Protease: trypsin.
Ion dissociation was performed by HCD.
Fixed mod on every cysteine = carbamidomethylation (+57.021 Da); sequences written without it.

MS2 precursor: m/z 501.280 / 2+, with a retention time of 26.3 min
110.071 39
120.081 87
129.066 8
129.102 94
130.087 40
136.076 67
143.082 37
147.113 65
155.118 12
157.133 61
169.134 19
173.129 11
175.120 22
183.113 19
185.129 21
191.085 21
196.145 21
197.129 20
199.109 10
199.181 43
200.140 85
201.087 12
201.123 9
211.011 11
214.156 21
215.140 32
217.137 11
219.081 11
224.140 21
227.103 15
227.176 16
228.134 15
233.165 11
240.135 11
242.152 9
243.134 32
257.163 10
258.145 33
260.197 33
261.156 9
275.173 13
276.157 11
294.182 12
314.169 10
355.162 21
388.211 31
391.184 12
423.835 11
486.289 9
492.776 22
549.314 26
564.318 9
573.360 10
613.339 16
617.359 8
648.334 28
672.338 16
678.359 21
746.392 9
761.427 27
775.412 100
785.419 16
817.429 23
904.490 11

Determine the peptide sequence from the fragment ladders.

Precursor m/z 501.280, charge 2+, neutral mass 1000.545 Da.

y series read C-terminus first; origin at water plus a proton (19.018):
y1 147.113: +128.095 = K
y2 276.157: +129.044 = E
y3 391.184: +115.027 = D
y5 617.359: +226.175 = possibly L/I + L/I
y6 746.392: +129.033 = E
y7 817.429: +71.037 = A
The whole peptide (MH+) lies 184.12 above the last y ion, matching a gap that could be A + L/I

These singly charged ions give only part of the sequence: [gap 184.12]AE[gap 226.175]DEK.

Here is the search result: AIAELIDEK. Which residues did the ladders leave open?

184.12 Da is AI, whose residues add up to 184.121.
226.175 Da is LI, whose residues add up to 226.168.
Its calculated mass is 1000.544 Da, and the precursor gives 1000.545.

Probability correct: 99%
Matched peaks:
mz,ion
147.11,y1
276.16,y2
391.18,y3
617.36,y5
746.39,y6
817.43,y7
185.13,b2
129.10,y1-H2O
130.09,y1-NH3
258.15,y2-H2O
157.13,a2